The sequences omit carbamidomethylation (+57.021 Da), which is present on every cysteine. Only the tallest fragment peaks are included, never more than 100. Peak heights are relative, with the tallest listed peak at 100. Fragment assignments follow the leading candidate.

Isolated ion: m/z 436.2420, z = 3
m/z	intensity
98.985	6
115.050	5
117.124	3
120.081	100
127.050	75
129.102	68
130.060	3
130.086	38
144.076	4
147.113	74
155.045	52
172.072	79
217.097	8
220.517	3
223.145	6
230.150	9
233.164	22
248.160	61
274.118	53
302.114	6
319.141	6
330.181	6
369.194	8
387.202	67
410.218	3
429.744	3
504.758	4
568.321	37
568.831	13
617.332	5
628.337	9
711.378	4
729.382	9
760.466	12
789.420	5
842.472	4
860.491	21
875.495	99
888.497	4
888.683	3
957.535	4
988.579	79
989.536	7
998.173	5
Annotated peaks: 147.113: y_1 +K, 248.160: y_2 +T, 760.466: y_7, 875.495: y_8 +D, 988.579: y_9 +I, 172.072: b_2 +GN, 319.141: b_3 +F, 129.102: y_1-H2O, 130.086: y_1-NH3, 230.150: y_2-H2O, 155.045: b_2-NH3, 302.114: b_3-NH3, 144.076: a_2, 120.081: Imm-F
Interpretation: GNFIDRLGSVTK
Probability correct: 0.99
PTMs: none | Formula: C57H95N17O18 | Calculated monoisotopic mass: 1305.7041 Da | Error: +0.1 ppm | Matched intensity: 63% | Bond coverage: 6 of 11 | Protein: Putative ribosome maturation protein SDO1 (NVIE_000230, A0A060HKU3) | Position in protein: 210-221 | Species: Nitrososphaera viennensis | Precursor neutral mass: 1305.704 Da | Order not shown by the fragments: G1-N2, R6-V10

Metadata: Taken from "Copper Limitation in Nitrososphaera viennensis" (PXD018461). Sampled organism(s): Nitrososphaera viennensis EN76. Conditions of this sample: strain: EN76; material: cells; treatment: copper limitation (TETA chelator); time: 13 days; extract: TRIzol protein extract. Protease: trypsin. The data come from Q Exactive Plus. Fragment peaks have been charge-reduced to 1+ wherever their charge could be determined.